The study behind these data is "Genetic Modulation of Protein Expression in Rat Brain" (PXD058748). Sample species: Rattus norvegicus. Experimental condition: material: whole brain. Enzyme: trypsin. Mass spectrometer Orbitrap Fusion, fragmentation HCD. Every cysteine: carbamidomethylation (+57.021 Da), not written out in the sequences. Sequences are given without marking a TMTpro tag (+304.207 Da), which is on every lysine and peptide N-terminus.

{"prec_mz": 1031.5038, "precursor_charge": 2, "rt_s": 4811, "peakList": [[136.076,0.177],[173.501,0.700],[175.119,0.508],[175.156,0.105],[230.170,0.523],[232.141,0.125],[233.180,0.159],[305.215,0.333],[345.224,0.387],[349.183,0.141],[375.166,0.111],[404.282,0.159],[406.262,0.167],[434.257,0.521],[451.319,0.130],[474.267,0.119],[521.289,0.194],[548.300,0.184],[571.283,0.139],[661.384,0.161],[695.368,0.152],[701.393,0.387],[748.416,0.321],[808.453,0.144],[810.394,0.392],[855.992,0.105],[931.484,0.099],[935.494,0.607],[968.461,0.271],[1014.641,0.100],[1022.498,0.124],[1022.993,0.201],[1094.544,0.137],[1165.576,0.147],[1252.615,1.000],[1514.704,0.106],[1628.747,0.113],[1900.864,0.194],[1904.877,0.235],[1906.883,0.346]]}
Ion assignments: y1 +R 175.119, y2 +G 232.141, y3 +I 345.224, y4 +E 474.267, y6 +LN 701.393, y8 +TE 931.484, y9 +Y 1094.544, y10 +A 1165.576, y11 +S 1252.615, y13 +FD 1514.704, y14 +N 1628.747, b1 +E 434.257, b2 +N 548.300, b3 +F 695.368, b4 +D 810.394, b6 +SA 968.461, y5-17 571.283, a1 406.262, prec-18^2+ 1022.498, prec-17^2+ 1022.993, Y immonium 136.076, intact tag 305.215
ID: ENFDSAYTELNEIGR
Reliability: 99%
Modifications: only the fixed ones
Molecular formula: C83[13C]7H137N21[15N]2O32
Monoisotopic mass: 2060.9976 Da
Share of listed intensity explained: 57%
Backbone bonds with an ion: 12 of 14
Protein match: Kalirin (Kalrn, P97924)
Location: 2651-2665
Neutral mass: 2060.993 Da
Order not shown by the fragments: T8-E9, L10-N11